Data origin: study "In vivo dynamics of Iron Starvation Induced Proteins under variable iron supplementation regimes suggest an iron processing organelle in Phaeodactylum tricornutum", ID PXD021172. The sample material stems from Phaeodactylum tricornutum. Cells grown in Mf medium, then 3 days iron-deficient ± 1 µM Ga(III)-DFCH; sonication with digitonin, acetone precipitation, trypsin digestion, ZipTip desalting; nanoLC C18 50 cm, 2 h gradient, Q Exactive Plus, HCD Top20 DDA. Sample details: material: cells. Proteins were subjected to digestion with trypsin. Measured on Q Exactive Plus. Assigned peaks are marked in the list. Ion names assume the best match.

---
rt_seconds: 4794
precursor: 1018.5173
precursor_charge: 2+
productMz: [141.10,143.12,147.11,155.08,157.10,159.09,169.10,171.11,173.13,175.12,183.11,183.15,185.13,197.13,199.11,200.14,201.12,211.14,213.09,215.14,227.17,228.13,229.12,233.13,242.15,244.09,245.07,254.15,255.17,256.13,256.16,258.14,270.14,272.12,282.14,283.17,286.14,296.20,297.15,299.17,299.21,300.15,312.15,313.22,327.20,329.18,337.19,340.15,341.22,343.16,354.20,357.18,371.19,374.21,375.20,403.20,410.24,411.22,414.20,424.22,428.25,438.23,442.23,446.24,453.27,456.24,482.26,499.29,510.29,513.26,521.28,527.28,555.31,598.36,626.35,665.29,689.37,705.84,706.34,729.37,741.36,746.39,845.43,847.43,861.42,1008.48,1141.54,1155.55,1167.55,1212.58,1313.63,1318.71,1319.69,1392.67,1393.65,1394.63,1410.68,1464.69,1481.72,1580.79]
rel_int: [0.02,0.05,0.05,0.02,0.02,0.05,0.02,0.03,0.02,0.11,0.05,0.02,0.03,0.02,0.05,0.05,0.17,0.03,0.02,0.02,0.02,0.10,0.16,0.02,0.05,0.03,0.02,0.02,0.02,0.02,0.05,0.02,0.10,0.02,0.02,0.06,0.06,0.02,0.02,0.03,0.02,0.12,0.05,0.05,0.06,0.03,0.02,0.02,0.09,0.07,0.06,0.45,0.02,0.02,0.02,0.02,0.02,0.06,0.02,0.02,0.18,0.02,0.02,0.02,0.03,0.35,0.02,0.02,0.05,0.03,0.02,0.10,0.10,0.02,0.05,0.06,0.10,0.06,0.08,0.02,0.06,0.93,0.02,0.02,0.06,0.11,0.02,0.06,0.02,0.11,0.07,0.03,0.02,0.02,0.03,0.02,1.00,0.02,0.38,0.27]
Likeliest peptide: none found